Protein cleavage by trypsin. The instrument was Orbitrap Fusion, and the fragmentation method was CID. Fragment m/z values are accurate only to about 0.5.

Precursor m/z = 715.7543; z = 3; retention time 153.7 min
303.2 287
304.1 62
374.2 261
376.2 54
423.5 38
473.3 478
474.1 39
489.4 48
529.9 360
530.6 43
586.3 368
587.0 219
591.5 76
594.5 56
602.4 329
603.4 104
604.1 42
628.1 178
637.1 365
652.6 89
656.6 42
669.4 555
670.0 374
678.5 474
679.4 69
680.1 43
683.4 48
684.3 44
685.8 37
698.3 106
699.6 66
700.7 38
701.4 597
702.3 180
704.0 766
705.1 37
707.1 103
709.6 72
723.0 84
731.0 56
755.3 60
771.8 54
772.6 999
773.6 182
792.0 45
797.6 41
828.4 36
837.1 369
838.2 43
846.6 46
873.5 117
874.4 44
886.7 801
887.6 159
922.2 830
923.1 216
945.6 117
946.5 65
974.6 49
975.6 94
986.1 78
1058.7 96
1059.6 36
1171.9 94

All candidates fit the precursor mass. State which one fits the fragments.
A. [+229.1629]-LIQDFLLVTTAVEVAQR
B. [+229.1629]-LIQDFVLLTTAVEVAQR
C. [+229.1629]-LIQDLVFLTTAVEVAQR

The answer is B. Matched b and y ions: 11 for A, 13 for B and 11 for C.

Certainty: very strong
Assignments: 303.2 y(2) | 374.2 y(3) | 473.3 y(4) | 602.4 y(5) | 701.4 y(6) | 873.5 y(8) | 974.6 y(9) | 846.6 b(5) | 945.6 b(6) | 1058.7 b(7) | 529.9 b(7)^2 | 1171.9 b(8) | 586.3 b(8)^2 | 637.1 b(9)^2 | 723.0 b(11)^2 | 837.1 b(13)^2 | 886.7 b(14)^2 | 922.2 b(15)^2 | 986.1 b(16)^2 | 683.4 y(6)-H2O | 628.1 b(9)-H2O^2 | 678.5 b(10)-H2O^2 | 603.4 y(5) 13C | 702.3 y(6) 13C | 874.4 y(8) 13C | 946.5 b(6) 13C | 1059.6 b(7) 13C